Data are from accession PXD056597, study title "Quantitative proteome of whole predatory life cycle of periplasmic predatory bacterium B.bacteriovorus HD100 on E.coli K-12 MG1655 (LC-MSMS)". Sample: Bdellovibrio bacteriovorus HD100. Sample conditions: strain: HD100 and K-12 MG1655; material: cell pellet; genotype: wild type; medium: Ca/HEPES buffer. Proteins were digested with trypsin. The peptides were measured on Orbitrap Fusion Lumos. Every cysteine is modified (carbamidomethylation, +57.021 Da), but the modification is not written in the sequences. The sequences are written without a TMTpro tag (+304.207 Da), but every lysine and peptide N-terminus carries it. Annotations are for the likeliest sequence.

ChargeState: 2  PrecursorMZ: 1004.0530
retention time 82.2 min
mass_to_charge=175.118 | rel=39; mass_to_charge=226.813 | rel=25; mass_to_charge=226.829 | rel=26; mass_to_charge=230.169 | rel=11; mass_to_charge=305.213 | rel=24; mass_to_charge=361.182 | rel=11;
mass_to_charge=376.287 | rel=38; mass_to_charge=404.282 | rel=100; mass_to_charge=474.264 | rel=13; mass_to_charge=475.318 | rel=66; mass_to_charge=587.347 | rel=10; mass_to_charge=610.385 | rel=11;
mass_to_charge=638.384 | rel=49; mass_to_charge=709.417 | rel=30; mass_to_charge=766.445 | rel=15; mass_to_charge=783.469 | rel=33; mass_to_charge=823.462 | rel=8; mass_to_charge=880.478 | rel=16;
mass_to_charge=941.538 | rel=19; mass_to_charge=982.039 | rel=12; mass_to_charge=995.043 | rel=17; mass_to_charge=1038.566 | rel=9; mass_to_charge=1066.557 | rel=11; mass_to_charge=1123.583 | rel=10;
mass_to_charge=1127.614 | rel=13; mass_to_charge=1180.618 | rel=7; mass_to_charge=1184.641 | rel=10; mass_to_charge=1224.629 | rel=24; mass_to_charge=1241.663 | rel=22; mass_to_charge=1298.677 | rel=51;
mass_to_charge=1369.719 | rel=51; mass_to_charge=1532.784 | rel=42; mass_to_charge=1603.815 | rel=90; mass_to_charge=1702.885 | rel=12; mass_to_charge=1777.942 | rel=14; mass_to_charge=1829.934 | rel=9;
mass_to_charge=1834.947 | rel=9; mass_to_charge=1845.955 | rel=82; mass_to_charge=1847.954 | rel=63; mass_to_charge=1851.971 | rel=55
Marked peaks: y1 at 175.118, y3 at 361.182, y4 at 474.264, y5 at 587.347, y7 at 783.469, y9 at 941.538, y10 at 1127.614, y11 at 1184.641, y12 at 1241.663, y13 at 1298.677, y14 at 1369.719, y15 at 1532.784, y16 at 1603.815, b1 at 404.282, b2 at 475.318, b3 at 638.384, b4 at 709.417, b5 at 766.445, b6 at 823.462, b7 at 880.478, b8 at 1066.557, b9 at 1123.583, b10 at 1224.629, a1 at 376.287, a3 at 610.385, a8 at 1038.566, precursor-H2O++ at 995.043, cleaved tag at 305.213
Suggested sequence: VAYAGGGWGTPVLLADR
Estimated probability: 0.99
Calculated mass: 2006.0910 Da; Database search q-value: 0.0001; Measured neutral mass: 2006.091 Da; Order not shown by the fragments: P11-V12, A15-D16